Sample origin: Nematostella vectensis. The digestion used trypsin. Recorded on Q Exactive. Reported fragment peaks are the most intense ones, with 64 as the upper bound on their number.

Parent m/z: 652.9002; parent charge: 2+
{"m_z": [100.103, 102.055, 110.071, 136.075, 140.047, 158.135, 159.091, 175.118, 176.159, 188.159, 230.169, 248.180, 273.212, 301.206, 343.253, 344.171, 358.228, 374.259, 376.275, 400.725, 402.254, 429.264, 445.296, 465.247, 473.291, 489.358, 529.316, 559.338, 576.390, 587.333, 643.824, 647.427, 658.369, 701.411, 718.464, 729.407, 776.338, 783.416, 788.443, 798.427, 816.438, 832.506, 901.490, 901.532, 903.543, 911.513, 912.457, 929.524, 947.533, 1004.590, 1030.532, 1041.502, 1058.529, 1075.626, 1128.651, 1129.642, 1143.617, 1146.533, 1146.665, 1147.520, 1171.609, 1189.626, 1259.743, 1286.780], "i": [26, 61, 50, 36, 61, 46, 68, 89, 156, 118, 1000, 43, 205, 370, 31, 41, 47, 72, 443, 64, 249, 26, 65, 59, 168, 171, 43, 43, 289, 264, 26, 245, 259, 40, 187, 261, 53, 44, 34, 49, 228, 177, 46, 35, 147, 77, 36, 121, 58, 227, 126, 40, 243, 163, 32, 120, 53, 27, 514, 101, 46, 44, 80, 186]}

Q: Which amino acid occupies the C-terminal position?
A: Lysine (K)

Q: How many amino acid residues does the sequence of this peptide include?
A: The peptide is 9 residues long.

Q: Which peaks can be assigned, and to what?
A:
376.275 → y1 +K[TMT6plex]
489.358 → y2 +L
576.390 → y3 +S
647.427 → y4 +A
718.464 → y5 +A
832.506 → y6 +N
903.543 → y7 +A
1004.590 → y8 +T
301.206 → b1 +[TMT6plex]-A
402.254 → b2 +T
473.291 → b3 +A
587.333 → b4 +N
658.369 → b5 +A
729.407 → b6 +A
816.438 → b7 +S
929.524 → b8 +L
798.427 → b7-H2O
911.513 → b8-H2O
273.212 → a1
374.259 → a2
445.296 → a3
559.338 → a4
701.411 → a6
788.443 → a7
901.532 → a8
230.169 → whole tag

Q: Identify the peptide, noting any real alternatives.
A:
1. [TMT6plex]-ATANAASLK[TMT6plex] (prob. 0.99)

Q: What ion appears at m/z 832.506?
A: Ion y6 is the peak at m/z 832.506: the last 6 residues (NAASLK), charge 1+.

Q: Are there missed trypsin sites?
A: None were missed.

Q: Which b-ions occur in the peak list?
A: b1, b2, b3, b4, b5, b6, b7 and b8.

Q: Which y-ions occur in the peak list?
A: y1, y2, y3, y4, y5, y6, y7 and y8.